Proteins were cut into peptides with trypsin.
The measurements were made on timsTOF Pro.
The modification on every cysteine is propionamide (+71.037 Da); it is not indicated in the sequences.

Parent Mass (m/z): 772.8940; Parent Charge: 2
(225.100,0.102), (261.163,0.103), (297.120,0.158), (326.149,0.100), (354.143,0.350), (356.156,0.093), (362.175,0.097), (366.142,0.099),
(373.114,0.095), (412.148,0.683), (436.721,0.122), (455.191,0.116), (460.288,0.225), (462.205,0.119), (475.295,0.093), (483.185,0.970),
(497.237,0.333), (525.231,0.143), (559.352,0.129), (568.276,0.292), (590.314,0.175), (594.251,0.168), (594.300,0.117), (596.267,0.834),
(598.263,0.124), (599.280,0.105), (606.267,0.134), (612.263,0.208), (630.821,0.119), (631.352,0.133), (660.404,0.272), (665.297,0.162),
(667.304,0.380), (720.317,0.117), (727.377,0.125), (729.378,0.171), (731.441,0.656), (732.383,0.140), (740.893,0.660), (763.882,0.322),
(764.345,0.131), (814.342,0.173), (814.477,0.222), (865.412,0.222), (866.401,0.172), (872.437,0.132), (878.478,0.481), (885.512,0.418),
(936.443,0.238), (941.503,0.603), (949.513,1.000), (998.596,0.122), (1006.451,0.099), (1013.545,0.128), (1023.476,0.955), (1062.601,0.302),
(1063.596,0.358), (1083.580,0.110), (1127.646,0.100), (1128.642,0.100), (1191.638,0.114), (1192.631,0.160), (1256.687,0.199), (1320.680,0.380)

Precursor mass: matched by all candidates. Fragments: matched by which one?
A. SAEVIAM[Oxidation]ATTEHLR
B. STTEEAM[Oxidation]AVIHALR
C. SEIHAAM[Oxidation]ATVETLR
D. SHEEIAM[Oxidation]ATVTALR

D (SHEEIAM[Oxidation]ATVTALR). b and y ions matched to peaks: 1 for A, 1 for B, 1 for C and 16 for D.

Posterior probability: 99%
Marked peaks:
y_9	949.51
b_4	483.19
b_5	596.27
precursor-CH4SO²⁺	740.89
y_7	731.44
y_8	878.48
y_9-CH4SO	885.51
b_6	667.30
y_12	1320.68
y_10 iso1	1063.60
b_3	354.14
precursor-H2O²⁺	763.88
y_10	1062.60
a_5	568.28
y_6	660.40
y_4	460.29
y_8-CH4SO	814.48
y_12-CH4SO	1256.69
b_7	814.34
y_13²⁺	729.38
y_11 iso1	1192.63
y_5	559.35
y_10-CH4SO	998.60
a_4	455.19
y_11	1191.64
b_2	225.10
y_11-CH4SO	1127.65
y_11-CH4SO iso1	1128.64
a_3	326.15